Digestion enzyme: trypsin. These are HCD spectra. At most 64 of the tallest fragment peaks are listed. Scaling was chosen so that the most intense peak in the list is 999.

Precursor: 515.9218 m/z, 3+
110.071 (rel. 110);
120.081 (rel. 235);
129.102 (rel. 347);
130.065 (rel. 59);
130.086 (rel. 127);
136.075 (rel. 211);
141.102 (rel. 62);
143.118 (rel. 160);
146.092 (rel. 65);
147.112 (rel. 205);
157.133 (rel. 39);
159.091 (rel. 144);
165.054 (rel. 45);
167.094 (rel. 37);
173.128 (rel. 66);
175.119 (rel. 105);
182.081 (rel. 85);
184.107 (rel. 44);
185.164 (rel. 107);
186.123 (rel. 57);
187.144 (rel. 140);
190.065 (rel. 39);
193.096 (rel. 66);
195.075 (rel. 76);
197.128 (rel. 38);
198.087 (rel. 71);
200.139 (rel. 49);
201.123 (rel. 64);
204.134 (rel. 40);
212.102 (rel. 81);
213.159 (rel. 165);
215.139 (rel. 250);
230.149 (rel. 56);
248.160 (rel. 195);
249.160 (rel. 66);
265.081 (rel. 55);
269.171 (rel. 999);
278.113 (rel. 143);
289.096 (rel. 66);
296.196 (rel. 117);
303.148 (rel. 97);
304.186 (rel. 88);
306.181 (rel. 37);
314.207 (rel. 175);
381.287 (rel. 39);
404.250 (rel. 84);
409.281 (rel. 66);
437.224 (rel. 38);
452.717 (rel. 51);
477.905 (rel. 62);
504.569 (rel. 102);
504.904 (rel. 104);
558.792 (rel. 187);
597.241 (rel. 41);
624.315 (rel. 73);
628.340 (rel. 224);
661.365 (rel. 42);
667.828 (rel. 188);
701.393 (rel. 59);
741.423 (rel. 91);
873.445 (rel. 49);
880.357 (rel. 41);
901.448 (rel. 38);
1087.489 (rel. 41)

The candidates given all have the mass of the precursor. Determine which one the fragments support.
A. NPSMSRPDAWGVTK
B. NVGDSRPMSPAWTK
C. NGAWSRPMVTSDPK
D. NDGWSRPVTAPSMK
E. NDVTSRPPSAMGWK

A, i.e. NPSMSRPDAWGVTK. b and y ion matches: 10 for A, 2 for B, 1 for C, 1 for D and 4 for E.

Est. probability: 0.99
Fragment ions: 129.10 y1-H2O, 130.09 y1-NH3, 147.11 y1, 159.09 imm(W), 184.11 a2, 195.08 b2-NH3, 212.10 b2, 230.15 y2-H2O, 248.16 y2, 404.25 y4, 437.22 y8++, 477.91 y13+++, 558.79 y10++, 624.32 y11++, 661.37 y6, 667.83 y12++, 873.45 y8